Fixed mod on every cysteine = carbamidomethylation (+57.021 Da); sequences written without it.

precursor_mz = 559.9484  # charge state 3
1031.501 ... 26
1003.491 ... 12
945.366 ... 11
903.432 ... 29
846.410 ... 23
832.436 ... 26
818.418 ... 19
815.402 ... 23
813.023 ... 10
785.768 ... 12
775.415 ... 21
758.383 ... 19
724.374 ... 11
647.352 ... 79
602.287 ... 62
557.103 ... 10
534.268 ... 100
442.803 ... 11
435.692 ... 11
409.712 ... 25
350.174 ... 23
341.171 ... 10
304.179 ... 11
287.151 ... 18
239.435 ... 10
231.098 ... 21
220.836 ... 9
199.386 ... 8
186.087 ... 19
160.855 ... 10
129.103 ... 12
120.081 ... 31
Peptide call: DSVRSGPFGQIFRPD
Assignment confidence: 50%
Runners-up: DSVRSGPFGQLFRPD 50%
I/L variants: identical fragment masses.
Ion assignments (first sequence): {"y_2": 231.10, "y_4": 534.27, "y_5": 647.35, "y_6": 775.42, "y_7": 832.44, "b_6": 602.29, "b_7²⁺": 350.17, "b_8": 846.41, "b_9": 903.43, "b_10": 1031.50, "b_13²⁺": 724.37, "y_6-NH3": 758.38, "y_7-NH3": 815.40, "b_7-H2O²⁺": 341.17, "a_8": 818.42, "a_10": 1003.49, "GQ internal": 186.09, "FR internal": 304.18, "immonium F": 120.08}

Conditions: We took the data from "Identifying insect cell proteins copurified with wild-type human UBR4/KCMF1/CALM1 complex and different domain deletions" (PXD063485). The sample was sourced from Trichoplusia ni. The sample: strain: High Five cells; material: purified recombinant human UBR4/KCMF1/CALM1 complex with copurified insect proteins; extract: HisTrap affinity and size-exclusion purification. Proteins were cut into peptides with Asp-N. Precursors were fragmented using HCD; instrument: Orbitrap Exploris 480.